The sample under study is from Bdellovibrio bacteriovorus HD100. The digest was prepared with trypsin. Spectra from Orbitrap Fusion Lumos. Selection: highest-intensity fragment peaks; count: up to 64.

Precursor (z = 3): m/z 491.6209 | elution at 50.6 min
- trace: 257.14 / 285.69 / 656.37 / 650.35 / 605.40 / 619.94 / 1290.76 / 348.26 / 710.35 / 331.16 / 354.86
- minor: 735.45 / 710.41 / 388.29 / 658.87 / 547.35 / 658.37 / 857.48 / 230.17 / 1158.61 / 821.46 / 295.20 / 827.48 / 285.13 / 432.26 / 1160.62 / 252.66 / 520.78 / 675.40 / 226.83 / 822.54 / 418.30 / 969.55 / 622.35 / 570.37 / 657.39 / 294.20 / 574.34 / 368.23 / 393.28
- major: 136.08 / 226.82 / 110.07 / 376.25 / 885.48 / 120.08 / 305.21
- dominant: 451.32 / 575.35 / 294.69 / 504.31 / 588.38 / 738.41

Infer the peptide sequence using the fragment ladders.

The precursor is at m/z 491.6209, its charge is 3+, and its neutral mass is 1471.841 Da.

From a start of water plus a proton (19.018), the y ions read from the C-terminal end:
y1 451.32: +432.30 = K(+304.21)
y2 588.38: +137.06 = H
y3 735.45: +147.07 = F
y5 969.55: +234.10 = a gap (could be A + Y, or F + S, or H + P, in either order)
From the last y ion to the whole peptide (MH+): 503.30 = a gap (could be A + Q, after taking off the terminal +304.21, in either order)

b-ion series, N-terminus onward, starting at 1.007 (a proton):
b1 376.25: +375.24 = A with the terminal +304.21
b2 504.31: +128.06 = Q
b3 575.35: +71.04 = A
b4 738.41: +163.06 = Y
b5 885.48: +147.07 = F
Beyond the last b ion, up to the whole peptide (MH+, less water): 569.36 = a gap (could be H + K(+304.21), in either order)

It matches [+304.2071]-AQAYFHK[+304.2071], which is 1471.843 Da by calculation.

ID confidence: 99%
Annotated peaks: 451.32 -> y1+ +K[+304.2071], 588.38 -> y2+ +H, 294.69 -> y2++, 735.45 -> y3+ +F, 368.23 -> y3++, 969.55 -> y5+ +AY, 376.25 -> b1+ +[+304.2071]-A, 504.31 -> b2+ +Q, 575.35 -> b3+ +A, 738.41 -> b4+ +Y, 885.48 -> b5+ +F, 348.26 -> a1+, 547.35 -> a3+, 710.41 -> a4+, 857.48 -> a5+, 257.14 -> internal-FH-CO, 285.13 -> internal-FH, 110.07 -> immonium H, 120.08 -> immonium F, 136.08 -> immonium Y, 305.21 -> intact tag